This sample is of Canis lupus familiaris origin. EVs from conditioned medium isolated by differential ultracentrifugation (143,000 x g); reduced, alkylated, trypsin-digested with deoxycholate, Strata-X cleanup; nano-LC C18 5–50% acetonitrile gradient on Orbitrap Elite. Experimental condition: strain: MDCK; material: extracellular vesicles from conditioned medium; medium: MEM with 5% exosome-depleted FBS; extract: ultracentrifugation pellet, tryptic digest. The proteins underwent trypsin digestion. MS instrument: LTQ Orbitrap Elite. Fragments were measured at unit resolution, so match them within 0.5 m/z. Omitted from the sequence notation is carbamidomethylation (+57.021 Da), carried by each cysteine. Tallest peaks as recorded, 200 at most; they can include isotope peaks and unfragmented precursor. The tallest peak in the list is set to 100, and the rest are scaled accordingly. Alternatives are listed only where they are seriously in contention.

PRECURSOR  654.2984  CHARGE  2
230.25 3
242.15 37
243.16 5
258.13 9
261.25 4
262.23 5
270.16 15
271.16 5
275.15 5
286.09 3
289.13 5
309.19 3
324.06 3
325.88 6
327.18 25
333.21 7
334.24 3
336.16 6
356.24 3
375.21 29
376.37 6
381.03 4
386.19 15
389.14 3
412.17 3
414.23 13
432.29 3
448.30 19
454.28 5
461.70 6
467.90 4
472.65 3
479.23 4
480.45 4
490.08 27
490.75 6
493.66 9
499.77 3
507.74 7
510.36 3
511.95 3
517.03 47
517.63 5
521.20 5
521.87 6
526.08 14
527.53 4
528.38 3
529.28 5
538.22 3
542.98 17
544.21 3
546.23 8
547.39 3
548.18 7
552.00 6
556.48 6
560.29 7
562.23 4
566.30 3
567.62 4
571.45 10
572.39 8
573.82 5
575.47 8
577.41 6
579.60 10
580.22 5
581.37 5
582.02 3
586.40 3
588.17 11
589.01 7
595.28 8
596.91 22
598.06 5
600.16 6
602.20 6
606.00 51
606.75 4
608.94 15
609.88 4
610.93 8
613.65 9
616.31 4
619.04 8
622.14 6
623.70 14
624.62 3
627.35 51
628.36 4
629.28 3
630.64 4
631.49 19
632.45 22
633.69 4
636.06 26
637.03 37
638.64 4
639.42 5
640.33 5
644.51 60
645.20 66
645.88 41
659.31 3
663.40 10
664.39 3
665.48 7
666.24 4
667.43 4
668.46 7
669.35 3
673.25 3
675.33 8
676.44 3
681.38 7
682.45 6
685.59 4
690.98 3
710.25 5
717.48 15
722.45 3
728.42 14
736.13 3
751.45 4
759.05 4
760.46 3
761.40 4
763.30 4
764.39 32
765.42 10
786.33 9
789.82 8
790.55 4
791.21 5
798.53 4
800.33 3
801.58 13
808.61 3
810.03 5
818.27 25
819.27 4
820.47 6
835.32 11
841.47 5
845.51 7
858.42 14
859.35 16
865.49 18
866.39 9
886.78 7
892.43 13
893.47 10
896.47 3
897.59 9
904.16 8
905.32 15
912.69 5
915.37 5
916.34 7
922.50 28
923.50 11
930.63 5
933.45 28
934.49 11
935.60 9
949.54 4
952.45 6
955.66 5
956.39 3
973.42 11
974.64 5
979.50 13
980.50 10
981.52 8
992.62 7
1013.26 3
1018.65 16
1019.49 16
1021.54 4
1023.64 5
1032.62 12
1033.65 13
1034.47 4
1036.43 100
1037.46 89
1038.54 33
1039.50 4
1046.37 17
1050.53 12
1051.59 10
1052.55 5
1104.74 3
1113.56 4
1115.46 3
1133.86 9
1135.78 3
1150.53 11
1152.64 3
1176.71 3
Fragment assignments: 262.23 y2, 375.21 y3, 490.08 y4, 627.35 y5, 764.39 y6, 865.49 y7, 922.50 y8, 1050.53 y9, 606.00 y10^2, 258.13 b2, 386.19 b3, 681.38 b6, 818.27 b7, 933.45 b8, 1046.37 b9, 915.37 b8-18, 526.08 b5-18 or y9^2, 645.20 precursor-18^2, 376.37 y3+i, 628.36 y5+i, 765.42 y6+i, 819.27 b7+i, 866.39 y7+i, 923.50 y8+i, 934.49 b8+i, 1051.59 y9+i
Proposed peptide: PCQGTHHDLSR (0.99)
Modifications: only the fixed ones
Theoretical neutral mass: 1306.5837 Da
Share of listed intensity explained: 24%
Bond coverage: 9 of 10
Measured neutral mass: 1306.582 Da
Order not shown by the fragments: S10-R11